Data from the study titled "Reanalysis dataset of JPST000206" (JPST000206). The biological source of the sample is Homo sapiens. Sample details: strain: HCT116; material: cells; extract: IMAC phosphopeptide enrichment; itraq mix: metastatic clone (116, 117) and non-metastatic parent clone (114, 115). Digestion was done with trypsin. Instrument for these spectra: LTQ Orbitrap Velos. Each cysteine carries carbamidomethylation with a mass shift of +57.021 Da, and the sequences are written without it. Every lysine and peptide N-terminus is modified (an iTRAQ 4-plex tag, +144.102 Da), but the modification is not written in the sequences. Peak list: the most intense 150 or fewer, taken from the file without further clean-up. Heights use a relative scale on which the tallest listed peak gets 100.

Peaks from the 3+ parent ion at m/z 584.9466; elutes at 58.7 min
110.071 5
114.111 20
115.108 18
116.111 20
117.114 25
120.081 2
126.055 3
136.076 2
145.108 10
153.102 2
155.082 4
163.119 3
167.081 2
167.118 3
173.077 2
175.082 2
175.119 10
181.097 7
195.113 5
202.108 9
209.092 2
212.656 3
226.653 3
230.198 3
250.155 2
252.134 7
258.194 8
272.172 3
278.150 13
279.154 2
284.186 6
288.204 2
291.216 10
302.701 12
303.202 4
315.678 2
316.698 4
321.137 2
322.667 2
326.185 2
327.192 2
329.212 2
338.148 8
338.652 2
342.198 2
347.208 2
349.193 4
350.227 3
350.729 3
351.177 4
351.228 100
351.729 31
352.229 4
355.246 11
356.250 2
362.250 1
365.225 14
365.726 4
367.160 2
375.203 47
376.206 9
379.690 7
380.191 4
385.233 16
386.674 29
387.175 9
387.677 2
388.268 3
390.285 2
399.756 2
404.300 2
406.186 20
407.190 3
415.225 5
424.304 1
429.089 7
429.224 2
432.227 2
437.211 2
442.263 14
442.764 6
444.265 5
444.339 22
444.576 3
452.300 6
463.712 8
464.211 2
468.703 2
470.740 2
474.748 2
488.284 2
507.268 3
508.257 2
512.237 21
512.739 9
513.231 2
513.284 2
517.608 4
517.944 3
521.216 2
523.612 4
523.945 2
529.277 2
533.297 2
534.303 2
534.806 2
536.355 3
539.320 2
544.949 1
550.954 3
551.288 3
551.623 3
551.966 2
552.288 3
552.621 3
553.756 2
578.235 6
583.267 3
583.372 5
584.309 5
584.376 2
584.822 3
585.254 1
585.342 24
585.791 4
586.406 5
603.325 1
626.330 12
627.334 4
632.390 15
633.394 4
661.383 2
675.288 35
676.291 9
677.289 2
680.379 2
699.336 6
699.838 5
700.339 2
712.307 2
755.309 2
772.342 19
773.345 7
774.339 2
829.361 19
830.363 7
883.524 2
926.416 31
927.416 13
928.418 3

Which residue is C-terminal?
R (arginine).

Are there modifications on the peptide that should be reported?
Yes. Modification entry: phosphorylation on T5.

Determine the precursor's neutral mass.
1751.818 Da, found by subtracting 1.00728 from the m/z and multiplying the difference by 3.

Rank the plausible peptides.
{"LPPPT(+79.97)PPGPPGDACR": "high, 99%"}

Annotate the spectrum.
675.288 -> y6, 926.416 -> y9, 386.674 -> y7 2+, 117.114 -> tag reporter, 512.237 -> y10 2+, 114.111 -> tag reporter, 406.186 -> y3, 116.111 -> tag reporter, 772.342 -> y7, 829.361 -> y8, 115.108 -> tag reporter, 632.390 -> b5-H3PO4, 927.416 -> y9 isotope, 355.246 -> b2, 145.108 -> tag ion, 175.119 -> y1, 676.291 -> y6 isotope, 512.739 -> y10 2+ isotope, 387.175 -> y7 2+ isotope, 338.148 -> y6 2+, 463.712 -> y9 2+, 258.194 -> b1, 830.363 -> y8 isotope, 773.345 -> y7 isotope, 252.134 -> PPG internal, 452.300 -> b3, 699.336 -> y14-H3PO4 2+, 578.235 -> y5, 699.838 -> y14-H3PO4 2+ isotope, 633.394 -> b5-H3PO4 isotope, 349.193 -> PPGP internal, 230.198 -> a1, 407.190 -> y3 isotope, 928.418 -> y9 2nd isotope, 464.211 -> y9 2+ isotope, 367.160 -> PPGD internal, 553.756 -> y11-H3PO4 2+, 677.289 -> y6 2nd isotope, 774.339 -> y7 2nd isotope, 387.677 -> y7 2+ 2nd isotope, 338.652 -> y6 2+ isotope, 883.524 -> b8-H3PO4, 521.216 -> y4, 755.309 -> y7-NH3, 700.339 -> y14-H3PO4 2+ 2nd isotope, 356.250 -> b2 isotope, 424.304 -> a3

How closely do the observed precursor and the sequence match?
The error is -0.5 ppm relative to the theoretical m/z of 584.9469.

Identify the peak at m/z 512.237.
Assignment for m/z 512.237: y10 2+, i.e. the last 10 residues (PPGPPGDACR), charge 2+.

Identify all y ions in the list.
y1, y3, y4, y5, y6, y7, y8, y9 and y10.

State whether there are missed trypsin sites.
It has none.